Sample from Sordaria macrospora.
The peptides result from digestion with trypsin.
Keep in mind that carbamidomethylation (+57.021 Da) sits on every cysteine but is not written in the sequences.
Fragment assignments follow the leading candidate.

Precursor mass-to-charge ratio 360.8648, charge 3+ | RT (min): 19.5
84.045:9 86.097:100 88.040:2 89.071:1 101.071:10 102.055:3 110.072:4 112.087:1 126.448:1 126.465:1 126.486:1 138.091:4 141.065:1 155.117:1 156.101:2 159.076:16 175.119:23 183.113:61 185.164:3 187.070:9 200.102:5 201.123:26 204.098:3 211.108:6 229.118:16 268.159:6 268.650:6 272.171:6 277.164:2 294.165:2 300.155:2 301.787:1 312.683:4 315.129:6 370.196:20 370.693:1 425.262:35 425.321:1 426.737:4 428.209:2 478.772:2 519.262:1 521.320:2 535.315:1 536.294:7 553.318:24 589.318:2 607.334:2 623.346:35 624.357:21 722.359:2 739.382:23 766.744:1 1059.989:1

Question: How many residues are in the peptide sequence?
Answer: 9 residues in total.

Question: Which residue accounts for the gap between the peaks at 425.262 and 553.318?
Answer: The two peaks differ by 128.056; this matches glutamine (Q), residue mass 128.059.

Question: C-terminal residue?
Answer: Arginine [R].

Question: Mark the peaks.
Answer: 175.12 is y(1), 425.26 is y(3), 553.32 is y(4), 277.16 is y(4)^2, 624.36 is y(5), 312.68 is y(5)^2, 739.38 is y(6), 370.20 is y(6)^2, 426.74 is y(7)^2, 229.12 is b(2), 294.17 is y(2)-H2O, 536.29 is y(4)-NH3, 268.65 is y(4)-NH3^2, 607.33 is y(5)-NH3, 722.36 is y(6)-NH3, 211.11 is b(2)-H2O, 102.06 is a(1), 201.12 is a(2), 159.08 is internal DA-CO, 187.07 is internal DA, 200.10 is internal AQ, 300.16 is internal IDA, 315.13 is internal DAQ, 84.05 is E-H2O immonium, 86.10 is L/I immonium, 88.04 is D immonium, 101.07 is Q immonium, 110.07 is H immonium, 112.09 is R-NH3 immonium

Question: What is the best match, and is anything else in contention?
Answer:
- EVIDAQLHR - very strong, 99%